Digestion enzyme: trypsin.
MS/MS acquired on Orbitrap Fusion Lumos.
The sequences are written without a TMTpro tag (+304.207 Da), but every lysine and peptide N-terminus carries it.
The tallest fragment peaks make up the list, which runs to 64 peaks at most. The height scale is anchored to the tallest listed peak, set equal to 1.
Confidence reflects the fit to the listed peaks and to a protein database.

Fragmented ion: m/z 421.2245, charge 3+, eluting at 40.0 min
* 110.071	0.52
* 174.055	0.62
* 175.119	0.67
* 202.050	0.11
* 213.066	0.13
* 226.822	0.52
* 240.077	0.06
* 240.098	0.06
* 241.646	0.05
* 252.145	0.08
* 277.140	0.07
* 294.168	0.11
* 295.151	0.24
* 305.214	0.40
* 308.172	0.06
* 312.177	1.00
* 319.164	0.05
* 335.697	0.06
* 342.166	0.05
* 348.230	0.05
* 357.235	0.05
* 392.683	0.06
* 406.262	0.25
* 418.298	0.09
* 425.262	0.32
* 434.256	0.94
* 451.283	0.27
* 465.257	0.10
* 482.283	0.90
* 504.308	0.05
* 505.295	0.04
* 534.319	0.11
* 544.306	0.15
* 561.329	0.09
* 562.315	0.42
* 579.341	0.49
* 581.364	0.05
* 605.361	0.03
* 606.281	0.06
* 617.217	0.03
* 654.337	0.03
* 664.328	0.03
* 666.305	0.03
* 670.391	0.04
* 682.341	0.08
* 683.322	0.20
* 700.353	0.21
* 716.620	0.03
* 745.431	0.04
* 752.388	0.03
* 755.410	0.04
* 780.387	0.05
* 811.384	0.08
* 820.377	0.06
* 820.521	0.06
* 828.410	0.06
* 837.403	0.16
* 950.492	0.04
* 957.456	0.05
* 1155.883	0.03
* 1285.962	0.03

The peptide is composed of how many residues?
Peptide length = 7 residues.

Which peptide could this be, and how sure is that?
EQW[+31.9898]GIHR
Certainty: 0.90
Other candidates: -

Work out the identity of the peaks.
175.119 y1; 312.177 y2; 425.262 y3; 482.283 y4; 241.646 y4(2+); 700.353 y5; 828.410 y6; 434.256 b1; 562.315 b2; 780.387 b3; 837.403 b4; 950.492 b5; 294.168 y2-H2O; 295.151 y2-NH3; 465.257 y4-NH3; 683.322 y5-NH3; 342.166 y5-NH3(2+); 811.384 y6-NH3; 544.306 b2-H2O; 820.377 b4-NH3; 406.262 a1; 534.319 a2; 752.388 a3; 308.172 GIH internal; 110.071 immonium H; 305.214 intact tag

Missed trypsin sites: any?
No missed cleavages.

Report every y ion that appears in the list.
y1, y2, y3, y4, y5 and y6.

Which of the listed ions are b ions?
b1, b2, b3, b4 and b5.